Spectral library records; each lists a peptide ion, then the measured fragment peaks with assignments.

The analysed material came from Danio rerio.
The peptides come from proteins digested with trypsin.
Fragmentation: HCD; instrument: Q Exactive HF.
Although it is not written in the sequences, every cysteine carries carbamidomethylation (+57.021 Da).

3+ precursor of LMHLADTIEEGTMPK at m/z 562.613
147.112/10.9 y1
161.092/4.8
187.144/6.8 internal TI-CO
195.076/3.8
215.139/6.2 internal TI
219.148/4.4
226.155/17.6 y2-H2O
241.081/11.2 internal EE-H2O
243.134/6.2 internal IE
244.165/100.0 y2
251.150/8.9 internal HL
259.092/5.3 internal EE
270.108/5.4 internal ADT-H2O
288.119/4.7 internal ADT
304.002/9.9
325.149/4.7
368.695/4.1
371.158/3.5
375.205/25.7 y3
378.170/5.2
381.141/11.2
382.190/29.5 b3
391.203/4.8
391.700/9.7 b7²⁺
399.151/12.8
417.162/3.9 internal EEGT
425.235/14.1
434.238/4.3
437.213/7.2 internal HLAD
453.227/4.1 internal MHLA
454.194/3.9
467.278/4.7 a4
472.205/4.1
476.248/5.7 y4
495.273/18.6 b4
512.175/3.6
515.261/5.7 y5-H2O
520.252/3.9
530.187/3.7
533.275/52.3 y5
548.202/4.5
566.310/17.4 b5
568.254/4.1
644.302/11.2 y6-H2O
651.334/3.6
662.317/52.1 y6
669.304/8.0
681.338/24.9 b6
690.275/4.2
711.344/4.3
738.371/5.6
746.370/3.8
754.397/9.6
755.351/7.6
764.376/53.0 b7-H2O
773.349/28.8 y7-H2O
782.385/83.7 b7
784.380/6.0
791.359/93.0 y7
867.469/4.0 a8
877.457/16.5 b8-H2O
895.470/12.5 b8
904.448/4.8 y8
1024.510/7.1 b9
P(correct): 0.99

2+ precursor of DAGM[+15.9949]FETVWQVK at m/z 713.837
147.114/38.7 y1
151.192/25.2
217.459/59.5
217.477/56.1
217.495/43.1
244.092/53.3 b3
246.181/28.9 y2
303.960/42.3
304.001/100.0
305.036/27.3
371.733/25.2
377.044/27.5
391.125/30.1 b4
560.316/60.1 y4
578.940/27.0
583.275/59.3
689.799/41.7
889.470/44.5 y7
1036.542/89.1 y8
P(correct): 0.99

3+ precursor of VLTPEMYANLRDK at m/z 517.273
147.113/10.2 y1
157.133/18.2
173.128/12.6
185.165/82.5 a2
199.108/21.8 internal TP
213.160/57.0 b2
215.137/10.7 internal LT
216.840/11.1
216.866/90.9
225.095/8.0
227.102/29.6 internal PE
244.091/11.8
267.116/28.1 internal MY-CO
295.112/10.4 internal MY
302.196/17.1
303.995/24.7
314.206/12.4 b3
328.151/10.1 internal TPE
358.143/12.3 internal PEM
371.070/8.3
372.063/10.0
412.872/17.5 y10³⁺
437.242/20.9
446.556/8.2 y11³⁺
488.239/10.0
490.264/10.1
505.761/19.7 y8²⁺
514.276/16.5
570.281/20.3 y9²⁺
618.805/100.0 y10²⁺
636.350/16.9
645.364/12.4 y5
647.312/11.6
669.329/59.4 y11²⁺
670.323/8.1
674.319/10.4
716.408/29.5 y6
717.357/9.9 y12-NH3²⁺
850.439/32.5
879.469/47.4 y7
1010.512/37.4 y8
1139.545/17.1 y9
P(correct): 0.99